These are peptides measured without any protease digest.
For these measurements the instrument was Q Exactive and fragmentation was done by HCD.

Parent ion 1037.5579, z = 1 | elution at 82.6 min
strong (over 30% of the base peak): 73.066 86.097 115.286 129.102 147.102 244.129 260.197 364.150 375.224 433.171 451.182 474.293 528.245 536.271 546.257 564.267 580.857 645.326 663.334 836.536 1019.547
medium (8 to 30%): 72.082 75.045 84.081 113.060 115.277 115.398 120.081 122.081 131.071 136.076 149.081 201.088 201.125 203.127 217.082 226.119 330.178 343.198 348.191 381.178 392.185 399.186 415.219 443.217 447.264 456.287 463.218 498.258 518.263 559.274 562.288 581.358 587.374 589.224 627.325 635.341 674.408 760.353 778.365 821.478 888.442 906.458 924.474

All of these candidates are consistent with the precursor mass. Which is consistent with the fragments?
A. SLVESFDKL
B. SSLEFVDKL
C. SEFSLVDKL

(C)
The number of matched b and y ions is 6 for A, 7 for B and 13 for C.

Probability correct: 0.90
Interpreted peaks: immonium V at 72.08 | immonium K-NH3 at 84.08 | immonium L/I at 86.10 | immonium F at 120.08 | int(SL) at 201.13 | b2 at 217.08 | int(DK) at 244.13 | y2 at 260.20 | int(FSL-H2O) at 330.18 | int(VDK) at 343.20 | int(FSL) at 348.19 | b3 at 364.15 | y3 at 375.22 | int(SLVD) at 415.22 | b4-H2O at 433.17 | int(FSLV) at 447.26 | b4 at 451.18 | y4 at 474.29 | a5 at 536.27 | b5-H2O at 546.26 | b5 at 564.27 | y5 at 587.37 | a6 at 635.34 | b6-H2O at 645.33 | b6 at 663.33 | y6 at 674.41 | b7-H2O at 760.35 | b7 at 778.37 | y7 at 821.48 | b8-H2O at 888.44 | b8 at 906.46 | prec-H2O at 1019.55